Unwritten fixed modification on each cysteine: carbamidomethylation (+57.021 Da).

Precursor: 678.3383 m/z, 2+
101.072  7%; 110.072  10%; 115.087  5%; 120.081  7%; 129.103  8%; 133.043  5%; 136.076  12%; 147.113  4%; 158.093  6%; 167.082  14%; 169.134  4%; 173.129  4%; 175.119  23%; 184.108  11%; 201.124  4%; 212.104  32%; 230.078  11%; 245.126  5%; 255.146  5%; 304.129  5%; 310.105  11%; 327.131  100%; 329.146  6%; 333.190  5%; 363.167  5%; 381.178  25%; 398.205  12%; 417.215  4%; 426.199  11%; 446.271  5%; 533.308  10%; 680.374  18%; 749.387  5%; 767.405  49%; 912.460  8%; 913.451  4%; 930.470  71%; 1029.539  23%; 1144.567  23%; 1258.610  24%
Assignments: 175.12 is y1 +R; 333.19 is y3 +AS; 446.27 is y4 +L; 533.31 is y5 +S; 680.37 is y6 +F; 767.41 is y7 +S; 930.47 is y8 +Y; 1029.54 is y9 +V; 1144.57 is y10 +D; 1258.61 is y11 +N; 212.10 is b2 +PN; 327.13 is b3 +D; 426.20 is b4 +V; 158.09 is y1-17; 245.13 is y2-17; 912.46 is y8-18; 913.45 is y8-17; 310.11 is b3-17; 184.11 is a2; 398.21 is a4; 173.13 is internal SL-28; 201.12 is internal SL; 230.08 is internal ND; 329.15 is internal NDV; 120.08 is immonium F; 136.08 is immonium Y
Interpretation: PNDVYSFSLASR [confident, 99%]
Theoretical neutral mass: 1354.6517 Da
Mass error: +7.6 ppm
Share of listed intensity explained: 83%
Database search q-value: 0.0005
Protein match: Ovalbumin (SERPINB14, P01012)
Organism: Gallus gallus
Residues the ladder does not order: A10-S11

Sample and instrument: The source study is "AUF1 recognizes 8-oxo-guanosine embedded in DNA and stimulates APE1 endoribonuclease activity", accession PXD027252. Sample source (organism): Homo sapiens. The proteins had been digested by trypsin. Fragmentation: HCD; instrument: Q Exactive.